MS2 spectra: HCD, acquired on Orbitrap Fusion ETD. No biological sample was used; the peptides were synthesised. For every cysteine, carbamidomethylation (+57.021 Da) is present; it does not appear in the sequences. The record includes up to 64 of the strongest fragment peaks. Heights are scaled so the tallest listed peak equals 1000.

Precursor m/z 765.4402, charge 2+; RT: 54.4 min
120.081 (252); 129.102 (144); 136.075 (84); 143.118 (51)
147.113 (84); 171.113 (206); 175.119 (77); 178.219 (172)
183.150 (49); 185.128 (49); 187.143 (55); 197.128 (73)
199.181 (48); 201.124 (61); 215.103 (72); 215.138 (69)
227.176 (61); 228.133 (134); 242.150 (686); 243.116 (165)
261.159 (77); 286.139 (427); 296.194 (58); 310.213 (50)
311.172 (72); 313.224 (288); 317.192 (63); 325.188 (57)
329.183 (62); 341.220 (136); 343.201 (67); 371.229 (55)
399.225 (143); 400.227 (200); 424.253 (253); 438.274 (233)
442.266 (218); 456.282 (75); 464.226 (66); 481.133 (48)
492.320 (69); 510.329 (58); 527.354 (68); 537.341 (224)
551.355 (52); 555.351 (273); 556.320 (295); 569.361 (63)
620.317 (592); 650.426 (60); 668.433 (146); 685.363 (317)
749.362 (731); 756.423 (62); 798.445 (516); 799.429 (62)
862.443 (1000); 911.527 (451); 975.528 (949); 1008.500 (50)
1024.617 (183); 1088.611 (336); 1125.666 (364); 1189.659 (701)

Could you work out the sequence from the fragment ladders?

A precursor at m/z 765.4402 with charge 2+ means a neutral mass of 1528.866 Da.

In the y series, reading runs from the C-terminus and begins at water plus a proton (19.018):
y1 175.119: +156.101 = R
y3 317.192: +142.073 = tentatively A + A
y4 464.226: +147.034 = M(+15.99)
y(n) 620.317: +156.091 = maybe R, or G + V; order not shown
y(n) 749.362: +129.045 = E
y(n) 862.443: +113.081 = L/I
y(n) 975.528: +113.085 = L/I
y(n) 1088.611: +113.083 = L/I
y(n) 1189.659: +101.048 = T
Remainder from the last y ion to MH+: 340.21 = a gap, left open

Here is the b series, read from the N-terminus and starting from a proton (1.007):
b2 171.113: +170.106 = maybe A + V, or G + L/I; order not shown
b3 242.150: +71.037 = A
b4 341.220: +99.070 = V
b5 442.266: +101.046 = T
b6 555.351: +113.085 = L/I
b7 668.433: +113.082 = L/I

These steps get as far as <170.106>AVTLLLE<156.091>M[+15.9949]<142.073>R, leaving the gaps open. Mass does not tell L from I, so L stands for either.

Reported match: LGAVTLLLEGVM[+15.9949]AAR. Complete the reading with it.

LG accounts for the 170.106 gap (calc. 170.106).
GV accounts for the 156.091 gap (calc. 156.090).
AA accounts for the 142.073 gap (calc. 142.074).
Calculated mass 1528.865 Da; observed 1528.866 Da.

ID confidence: 99%
Ion assignments:
a2: 143.118
b2: 171.113
y1: 175.119
int. TL-CO: 187.143
int. TL-H2O: 197.128
int. LL-CO: 199.181
int. VT: 201.124
int. TL: 215.138
int. LL: 227.176
int. GAV: 228.133
b3: 242.150
int. EGV: 286.139
a4: 313.224
y3: 317.192
int. GAVT: 329.183
b4: 341.220
int. LEGV: 399.225
y4-CH4SO: 400.227
b5-H2O: 424.253
b5: 442.266
y4: 464.226
a6: 527.354
b6-H2O: 537.341
b6: 555.351
y6-CH4SO: 556.320
y6: 620.317
b7-H2O: 650.426
b7: 668.433
y7-CH4SO: 685.363
y7: 749.362
y8-CH4SO: 798.445
y8: 862.443
y9-CH4SO: 911.527
y9: 975.528
y10-CH4SO: 1024.617
y10: 1088.611
y11-CH4SO: 1125.666
y11: 1189.659